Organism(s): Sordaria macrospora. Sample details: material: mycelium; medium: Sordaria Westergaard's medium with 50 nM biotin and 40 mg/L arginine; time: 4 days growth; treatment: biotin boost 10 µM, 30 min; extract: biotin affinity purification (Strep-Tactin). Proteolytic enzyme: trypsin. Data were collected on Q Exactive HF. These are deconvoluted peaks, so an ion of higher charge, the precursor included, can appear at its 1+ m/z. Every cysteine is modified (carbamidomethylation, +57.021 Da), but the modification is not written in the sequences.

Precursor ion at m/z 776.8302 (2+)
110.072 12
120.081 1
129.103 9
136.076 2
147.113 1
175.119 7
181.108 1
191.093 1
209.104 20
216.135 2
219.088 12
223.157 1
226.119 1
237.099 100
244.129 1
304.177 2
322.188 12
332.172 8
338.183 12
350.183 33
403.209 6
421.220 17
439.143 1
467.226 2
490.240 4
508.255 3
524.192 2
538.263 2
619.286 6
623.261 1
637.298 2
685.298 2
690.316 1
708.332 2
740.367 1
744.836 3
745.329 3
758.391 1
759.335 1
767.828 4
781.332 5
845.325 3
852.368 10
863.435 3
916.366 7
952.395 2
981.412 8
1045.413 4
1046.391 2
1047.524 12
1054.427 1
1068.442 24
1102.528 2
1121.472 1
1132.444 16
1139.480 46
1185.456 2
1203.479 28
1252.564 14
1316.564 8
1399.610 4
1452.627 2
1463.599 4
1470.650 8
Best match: (fo)-AHIASEACM(ox)AEYR, strong
Mods: formylation on the N-terminus and oxidation on M9 | Chemical formula: C63H97N19O23S2 | Calculated mass: 1551.6446 Da | Mass error: +0.8 ppm | Explained intensity: 85% | Organism: Sordaria macrospora | Observed mass: 1551.646 Da | Order not fixed by the main ion series: A1-H2
What each peak is:
110.072 12 imm H
120.081 1 none
129.103 9 none
136.076 2 imm Y
147.113 1 none
175.119 7 y1
181.108 1 none
191.093 1 none
209.104 20 a2
216.135 2 none
219.088 12 b2-H2O
223.157 1 none
226.119 1 none
237.099 100 b2
244.129 1 none
304.177 2 none
322.188 12 a3
332.172 8 b3-H2O
338.183 12 y2
350.183 33 b3
403.209 6 b4-H2O
421.220 17 b4
439.143 1 none
467.226 2 y3
490.240 4 b5-H2O
508.255 3 b5
524.192 2 none
538.263 2 y4
619.286 6 b6-H2O
623.261 1 none
637.298 2 b6
685.298 2 y5
690.316 1 b7-H2O
708.332 2 b7
740.367 1 none
744.836 3 precursor-CH4SO²⁺
745.329 3 none
758.391 1 none
759.335 1 none
767.828 4 precursor-H2O²⁺
781.332 5 y6-CH4SO
845.325 3 y6
852.368 10 y7-CH4SO
863.435 3 none
916.366 7 y7
952.395 2 none
981.412 8 y8-CH4SO
1045.413 4 y8
1046.391 2 none
1047.524 12 none
1054.427 1 none
1068.442 24 y9-CH4SO
1102.528 2 none
1121.472 1 none
1132.444 16 y9
1139.480 46 y10-CH4SO
1185.456 2 none
1203.479 28 y10
1252.564 14 y11-CH4SO
1316.564 8 y11
1399.610 4 none
1452.627 2 none
1463.599 4 none
1470.650 8 none